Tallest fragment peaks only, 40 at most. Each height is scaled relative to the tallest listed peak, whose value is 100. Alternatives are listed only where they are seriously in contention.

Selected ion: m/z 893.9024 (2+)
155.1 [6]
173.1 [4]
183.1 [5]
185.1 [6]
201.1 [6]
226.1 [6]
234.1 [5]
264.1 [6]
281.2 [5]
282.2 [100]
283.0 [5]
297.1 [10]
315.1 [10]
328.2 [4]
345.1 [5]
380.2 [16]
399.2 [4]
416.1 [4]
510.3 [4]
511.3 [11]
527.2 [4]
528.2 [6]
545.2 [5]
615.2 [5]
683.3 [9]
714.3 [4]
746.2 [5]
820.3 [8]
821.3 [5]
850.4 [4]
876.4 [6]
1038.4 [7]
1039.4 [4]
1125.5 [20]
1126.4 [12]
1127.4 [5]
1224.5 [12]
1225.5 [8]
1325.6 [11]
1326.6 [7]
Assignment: EANFTVSSMHGDMPQK(+8) 99%
Modified residues: a heavy SILAC label on K16 | Formula: C68[13C]6H115N19[15N]2O26S2 | Calculated monoisotopic mass: 1785.7906 Da | Mass error: -0.2 ppm | Species: Homo sapiens | Precursor neutral mass: 1785.790 Da | Order taken from the database: E1-A2, S8-M9, G11-D12, P14-Q15
Peak labels: 155.1 is y1, 380.2 is y3, 511.3 is y4, 683.3 is y6, 820.3 is y7, 1038.4 is y9, 1125.5 is y10, 1224.5 is y11, 1325.6 is y12, 201.1 is b2, 315.1 is b3, 183.1 is b2-H2O, 297.1 is b3-H2O, 545.2 is b5-H2O, 173.1 is a2, 821.3 is y7 isotope, 1039.4 is y9 isotope, 1126.4 is y10 isotope, 1225.5 is y11 isotope, 1326.6 is y12 isotope

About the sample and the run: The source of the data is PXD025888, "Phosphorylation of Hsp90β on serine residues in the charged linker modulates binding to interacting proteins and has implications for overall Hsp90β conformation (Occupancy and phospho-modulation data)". The origin of the sample is Homo sapiens. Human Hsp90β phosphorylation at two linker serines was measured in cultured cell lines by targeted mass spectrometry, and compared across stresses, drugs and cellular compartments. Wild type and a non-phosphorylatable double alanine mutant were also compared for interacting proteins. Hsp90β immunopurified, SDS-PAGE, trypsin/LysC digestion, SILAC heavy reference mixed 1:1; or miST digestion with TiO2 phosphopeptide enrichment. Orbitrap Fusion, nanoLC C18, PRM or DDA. Source instrument: Orbitrap Fusion. Expect fragment mass errors of up to 0.5 m/z.